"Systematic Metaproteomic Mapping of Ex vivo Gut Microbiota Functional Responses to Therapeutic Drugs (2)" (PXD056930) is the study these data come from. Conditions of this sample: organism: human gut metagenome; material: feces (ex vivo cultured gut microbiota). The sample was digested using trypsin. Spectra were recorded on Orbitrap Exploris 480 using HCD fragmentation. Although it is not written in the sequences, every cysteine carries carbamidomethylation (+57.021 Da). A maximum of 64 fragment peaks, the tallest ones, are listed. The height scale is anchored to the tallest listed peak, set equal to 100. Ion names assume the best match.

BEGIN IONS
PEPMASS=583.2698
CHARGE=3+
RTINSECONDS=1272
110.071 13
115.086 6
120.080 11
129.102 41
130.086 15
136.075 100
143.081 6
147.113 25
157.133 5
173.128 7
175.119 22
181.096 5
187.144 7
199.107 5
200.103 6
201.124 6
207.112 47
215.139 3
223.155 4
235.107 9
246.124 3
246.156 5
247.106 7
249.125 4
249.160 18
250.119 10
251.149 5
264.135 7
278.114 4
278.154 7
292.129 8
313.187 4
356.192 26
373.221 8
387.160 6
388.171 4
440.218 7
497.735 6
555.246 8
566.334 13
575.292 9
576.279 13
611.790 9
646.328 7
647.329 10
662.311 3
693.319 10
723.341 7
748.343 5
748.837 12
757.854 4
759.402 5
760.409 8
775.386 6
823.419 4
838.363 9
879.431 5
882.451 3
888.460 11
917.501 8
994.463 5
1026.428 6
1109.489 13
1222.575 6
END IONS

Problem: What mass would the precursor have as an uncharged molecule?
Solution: That works out to 1746.788 Da: (m/z − 1.00728) × 3.

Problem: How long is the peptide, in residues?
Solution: Number of residues: 14.

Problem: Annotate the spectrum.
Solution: y1 (147.113), y2 (278.154), y7 (879.431), y7²⁺ (440.218), y8 (994.463), y8²⁺ (497.735), y9 (1109.489), y9²⁺ (555.246), y10 (1222.575), y10²⁺ (611.790), y11²⁺ (693.319), b2 (235.107), y1-H2O (129.102), y1-NH3 (130.086), y3-H2O²⁺ (181.096), y12-H2O²⁺ (748.343), y12-NH3²⁺ (748.837), a2 (207.112), internal YQ-CO (264.135), internal YQ (292.129), Imm-Y (136.075)

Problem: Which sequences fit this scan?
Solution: AYQYIDDNRETTMK, secure

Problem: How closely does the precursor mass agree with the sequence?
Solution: m/z calculated: 583.2700. Resulting error: -0.4 ppm.